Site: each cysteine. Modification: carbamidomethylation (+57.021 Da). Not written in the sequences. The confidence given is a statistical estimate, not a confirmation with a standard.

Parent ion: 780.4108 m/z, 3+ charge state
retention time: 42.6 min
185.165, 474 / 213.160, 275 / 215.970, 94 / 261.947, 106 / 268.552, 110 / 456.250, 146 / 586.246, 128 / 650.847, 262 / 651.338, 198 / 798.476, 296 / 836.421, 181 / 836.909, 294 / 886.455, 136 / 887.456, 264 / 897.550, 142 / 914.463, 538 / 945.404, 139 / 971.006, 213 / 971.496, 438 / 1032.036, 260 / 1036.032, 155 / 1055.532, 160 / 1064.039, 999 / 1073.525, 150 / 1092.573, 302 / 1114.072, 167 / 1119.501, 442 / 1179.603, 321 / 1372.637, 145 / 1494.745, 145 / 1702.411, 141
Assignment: LVGELGVLSVADIKETYETM[+15.9949]R
ID confidence: 90%
Modifications: oxidation on M20
Formula: C102H171N25O35S
Precursor error: +0.7 ppm
Bonds covered: 6 of 20
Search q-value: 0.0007
Source protein: 2-oxoisovalerate dehydrogenase subunit alpha (bkdA, A0A0D8FVA3)
Residues: 20-40
Order not shown by the fragments: L1-V2, G3-E4, G6-V7, L8-V10, A11-K14, E15-R21
Matched peaks:
185.165, 474 = a2 / 213.160, 275 = b2 / 215.970, 94 = ? / 261.947, 106 = ? / 268.552, 110 = ? / 456.250, 146 = ? / 586.246, 128 = ? / 650.847, 262 = ? / 651.338, 198 = ? / 798.476, 296 = ? / 836.421, 181 = y14^2 / 836.909, 294 = ? / 886.455, 136 = ? / 887.456, 264 = ? / 897.550, 142 = ? / 914.463, 538 = y16^2 / 945.404, 139 = y7 / 971.006, 213 = y17^2 / 971.496, 438 = ? / 1032.036, 260 = y19-CH4SO^2 / 1036.032, 155 = ? / 1055.532, 160 = y19-NH3^2 / 1064.039, 999 = y19^2 / 1073.525, 150 = ? / 1092.573, 302 = ? / 1114.072, 167 = ? / 1119.501, 442 = ? / 1179.603, 321 = ? / 1372.637, 145 = y11 / 1494.745, 145 = y13-CH4SO / 1702.411, 141 = ?

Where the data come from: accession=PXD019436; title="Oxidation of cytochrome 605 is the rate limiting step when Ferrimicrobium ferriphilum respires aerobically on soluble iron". Sample organism: Ferrimicrobium acidiphilum DSM 19497. Sample details: strain: DSM 19497; material: cells. Protease for the digest: trypsin. Fragmentation was carried out by HCD, with Orbitrap Fusion as the instrument.